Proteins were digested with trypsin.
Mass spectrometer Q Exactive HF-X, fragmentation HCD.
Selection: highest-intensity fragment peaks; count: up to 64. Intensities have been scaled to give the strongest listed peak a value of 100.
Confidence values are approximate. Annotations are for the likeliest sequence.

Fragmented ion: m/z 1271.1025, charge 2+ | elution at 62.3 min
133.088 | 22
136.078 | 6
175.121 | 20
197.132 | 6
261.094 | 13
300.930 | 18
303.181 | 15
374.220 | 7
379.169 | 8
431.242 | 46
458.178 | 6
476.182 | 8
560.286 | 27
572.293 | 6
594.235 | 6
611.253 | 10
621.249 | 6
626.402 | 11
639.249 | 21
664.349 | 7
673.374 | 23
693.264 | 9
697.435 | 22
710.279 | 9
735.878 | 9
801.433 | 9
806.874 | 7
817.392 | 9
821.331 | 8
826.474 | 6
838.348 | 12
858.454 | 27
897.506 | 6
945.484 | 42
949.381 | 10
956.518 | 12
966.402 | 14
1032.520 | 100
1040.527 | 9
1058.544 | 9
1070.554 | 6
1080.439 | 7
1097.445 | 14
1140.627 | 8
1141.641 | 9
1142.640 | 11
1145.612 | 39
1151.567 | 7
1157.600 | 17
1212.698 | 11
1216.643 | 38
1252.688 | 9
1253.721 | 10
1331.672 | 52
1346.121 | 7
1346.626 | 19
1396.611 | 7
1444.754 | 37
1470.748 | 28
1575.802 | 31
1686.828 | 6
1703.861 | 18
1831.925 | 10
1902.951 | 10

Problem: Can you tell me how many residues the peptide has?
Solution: A total of 23 residues.

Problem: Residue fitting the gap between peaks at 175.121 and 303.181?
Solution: Gap of 128.060 observed, consistent with residue mass 128.059 for glutamine (Q).

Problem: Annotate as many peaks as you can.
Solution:
175.121 y_1
303.181 y_2
374.220 y_3
431.242 y_4
560.286 y_5
673.374 y_6
801.433 y_7
858.454 y_8
945.484 y_9
1032.520 y_10
1145.612 y_11
1216.643 y_12
1331.672 y_13
1444.754 y_14
1575.802 y_15
1703.861 y_16
1831.925 y_17
1902.951 y_18
261.094 b_2
476.182 b_4
639.249 b_5
838.348 b_7
966.402 b_8
1097.445 b_9
1396.611 b_12
1686.828 y_16-NH3
458.178 b_4-H2O
621.249 b_5-H2O
693.264 b_6-NH3
821.331 b_7-NH3
949.381 b_8-NH3
1080.439 b_9-NH3
611.253 a_5
379.169 TNY internal
136.078 immonium Y

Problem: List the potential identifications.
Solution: METNYAQQMLDALSSGQLEGAQR
Estimated confidence: firm

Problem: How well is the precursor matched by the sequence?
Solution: The error is +10.6 ppm, given a calculated m/z of 1271.0890.

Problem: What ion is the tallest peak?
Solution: mz=1032.520; ion=y_10; description=the last 10 residues (SSGQLEGAQR), charge 1+

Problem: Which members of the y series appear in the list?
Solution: y1, y2, y3, y4, y5, y6, y7, y8, y9, y10, y11, y12, y13, y14, y15, y16, y17 and y18.

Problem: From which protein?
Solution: Tetratricopeptide repeat protein (KII88_07715, A0AB35G0Z8, Leuconostoc gelidum), residues 1 to 23 (other genes whose proteins hold it: 2).